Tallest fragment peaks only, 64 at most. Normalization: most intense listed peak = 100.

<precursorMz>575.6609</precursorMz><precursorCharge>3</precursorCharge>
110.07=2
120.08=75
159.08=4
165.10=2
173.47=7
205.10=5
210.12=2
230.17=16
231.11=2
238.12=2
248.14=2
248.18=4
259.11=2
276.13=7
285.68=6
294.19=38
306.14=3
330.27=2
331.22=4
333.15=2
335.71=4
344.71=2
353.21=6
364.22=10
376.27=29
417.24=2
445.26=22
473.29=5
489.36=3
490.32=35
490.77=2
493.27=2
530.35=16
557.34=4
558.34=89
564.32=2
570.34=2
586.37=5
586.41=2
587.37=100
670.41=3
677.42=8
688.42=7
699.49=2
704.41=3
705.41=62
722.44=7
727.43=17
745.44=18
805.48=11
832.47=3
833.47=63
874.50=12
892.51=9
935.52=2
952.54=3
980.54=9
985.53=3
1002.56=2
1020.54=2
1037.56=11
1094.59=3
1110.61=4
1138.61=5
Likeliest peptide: [TMT6plex]-TNLFQFGTPNK[TMT6plex] (prob. 0.99)
Modified residues: a TMT 6/10/11-plex tag on the N-terminus and a TMT 6/10/11-plex tag on K11 | Formula: C74[13C]8H127N17[15N]2O21 | Calculated monoisotopic mass: 1723.9663 Da | Intensity explained: 91% | Bonds covered: 10 of 10 | Source protein: Nucleoporin NUP152 (NUP152, G0SDP9) | Position in protein: 726-736
Interpreted peaks: 376.27 y1, 490.32 y2, 587.37 y3, 294.19 y3(2+), 688.42 y4, 344.71 y4(2+), 745.44 y5, 892.51 y6, 331.22 b1, 445.26 b2, 558.34 b3, 705.41 b4, 833.47 b5, 980.54 b6, 1037.56 b7, 1138.61 b8, 473.29 y2-17, 570.34 y3-17, 285.68 y3-17(2+), 670.41 y4-18, 335.71 y4-18(2+), 727.43 y5-18, 364.22 y5-18(2+), 874.50 y6-18, 1002.56 y7-18, 1020.54 b7-17, 530.35 a3, 677.42 a4, 805.48 a5, 952.54 a6, 1110.61 a8, 159.08 internal-GT, 205.10 internal-FG, 248.14 internal-FQ-28, 276.13 internal-FQ, 306.14 internal-FGT, 333.15 internal-QFG, 120.08 F immonium, 230.17 cleaved tag

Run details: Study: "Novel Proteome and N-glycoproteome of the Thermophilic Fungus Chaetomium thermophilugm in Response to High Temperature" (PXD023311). Source organism: Thermochaetoides thermophila. Digestion enzyme: trypsin. For these measurements the instrument was Q Exactive Plus and fragmentation was done by HCD.